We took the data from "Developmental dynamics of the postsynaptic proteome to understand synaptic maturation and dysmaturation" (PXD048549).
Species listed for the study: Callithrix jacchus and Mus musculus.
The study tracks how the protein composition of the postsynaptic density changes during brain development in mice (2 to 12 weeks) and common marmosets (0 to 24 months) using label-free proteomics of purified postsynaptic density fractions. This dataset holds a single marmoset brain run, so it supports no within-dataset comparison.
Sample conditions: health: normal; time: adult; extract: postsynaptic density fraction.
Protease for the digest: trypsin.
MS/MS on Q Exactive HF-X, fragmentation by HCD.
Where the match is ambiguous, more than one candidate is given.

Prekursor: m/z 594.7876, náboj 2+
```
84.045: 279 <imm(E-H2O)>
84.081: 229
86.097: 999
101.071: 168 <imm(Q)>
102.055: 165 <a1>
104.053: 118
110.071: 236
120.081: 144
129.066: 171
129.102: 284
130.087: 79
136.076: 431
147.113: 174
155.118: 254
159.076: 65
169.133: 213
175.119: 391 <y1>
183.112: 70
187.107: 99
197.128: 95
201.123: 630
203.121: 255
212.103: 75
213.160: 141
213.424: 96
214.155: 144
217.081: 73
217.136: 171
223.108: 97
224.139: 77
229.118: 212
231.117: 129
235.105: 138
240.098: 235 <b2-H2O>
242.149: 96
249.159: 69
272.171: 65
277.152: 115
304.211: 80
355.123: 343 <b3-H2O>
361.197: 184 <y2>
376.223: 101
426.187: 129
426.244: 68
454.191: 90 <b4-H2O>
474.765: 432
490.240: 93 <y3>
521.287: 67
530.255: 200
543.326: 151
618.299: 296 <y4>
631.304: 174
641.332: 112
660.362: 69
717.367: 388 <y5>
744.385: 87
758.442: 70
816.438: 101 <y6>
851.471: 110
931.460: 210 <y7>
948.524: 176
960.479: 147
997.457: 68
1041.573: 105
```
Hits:
  EQDVVQEWR, probability 99%
Modified residues: none
Elemental formula: C51H77N15O18
Calculated monoisotopic mass: 1187.5571 Da
Bond coverage: 7 of 8
Protein: Microtubule associated protein 1A (MAP1A, F7HYN0)
Residues: 1883-1891
Protein's organism: Callithrix jacchus
Neutral mass: 1187.561 Da